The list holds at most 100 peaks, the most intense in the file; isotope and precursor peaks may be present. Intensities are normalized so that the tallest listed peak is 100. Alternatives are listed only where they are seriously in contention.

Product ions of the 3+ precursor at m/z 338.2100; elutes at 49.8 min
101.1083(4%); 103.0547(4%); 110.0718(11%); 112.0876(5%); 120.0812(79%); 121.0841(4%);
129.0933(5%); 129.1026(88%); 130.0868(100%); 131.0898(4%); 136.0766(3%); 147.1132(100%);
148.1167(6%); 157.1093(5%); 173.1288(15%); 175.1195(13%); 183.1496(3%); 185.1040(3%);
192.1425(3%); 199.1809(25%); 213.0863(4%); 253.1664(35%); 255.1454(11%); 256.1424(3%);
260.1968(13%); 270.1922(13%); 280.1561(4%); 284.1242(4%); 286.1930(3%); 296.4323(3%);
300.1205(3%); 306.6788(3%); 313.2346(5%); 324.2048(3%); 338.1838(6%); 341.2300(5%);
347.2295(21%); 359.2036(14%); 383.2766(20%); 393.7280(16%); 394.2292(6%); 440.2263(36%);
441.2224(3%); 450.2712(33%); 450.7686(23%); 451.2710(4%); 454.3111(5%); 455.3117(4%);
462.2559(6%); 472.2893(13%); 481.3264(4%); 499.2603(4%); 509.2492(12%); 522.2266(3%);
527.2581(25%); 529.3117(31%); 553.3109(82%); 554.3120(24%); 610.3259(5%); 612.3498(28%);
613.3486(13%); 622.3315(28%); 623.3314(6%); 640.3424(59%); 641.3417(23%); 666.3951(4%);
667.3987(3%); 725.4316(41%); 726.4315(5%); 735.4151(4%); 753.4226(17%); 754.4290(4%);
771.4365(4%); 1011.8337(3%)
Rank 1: LIRAPDSLK
Conf.: 99%
Precursor mass error: +0.5 ppm | Matched intensity: 50% | Cleavages seen: 8 of 8 | Precursor neutral mass: 1011.608 Da | Order taken from the database: none
Interpreted peaks:
101.11 → imm. K
112.09 → imm. R-17
129.10 → y(1)-18
130.09 → y(1)-17
131.09 → y(1)-17 iso1
147.11 → y(1)
148.12 → y(1) iso1
192.14 → b(3)^2+
199.18 → a(2)
260.20 → y(2)
280.16 → y(5)^2+
284.12 → int APD
300.12 → int PDS
341.23 → int IRA
347.23 → y(3)
383.28 → b(3)
393.73 → y(7)^2+
394.23 → y(7)^2+ iso1
440.23 → int RAPD
450.27 → y(8)^2+
450.77 → y(8)^2+ iso1
451.27 → y(8)^2+ iso2
454.31 → b(4)
462.26 → y(4)
666.40 → b(6)
667.40 → b(6) iso1
725.43 → a(7)
726.43 → a(7) iso1
735.42 → b(7)-18
753.42 → b(7)
754.43 → b(7) iso1

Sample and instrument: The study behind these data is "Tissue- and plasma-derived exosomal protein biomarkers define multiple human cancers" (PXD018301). Species listed for the study: Homo sapiens and Mus musculus. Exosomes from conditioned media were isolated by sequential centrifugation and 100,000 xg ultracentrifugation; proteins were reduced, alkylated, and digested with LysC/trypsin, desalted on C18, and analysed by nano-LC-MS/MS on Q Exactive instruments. Proteins were subjected to digestion with trypsin. Ions fragmented via HCD.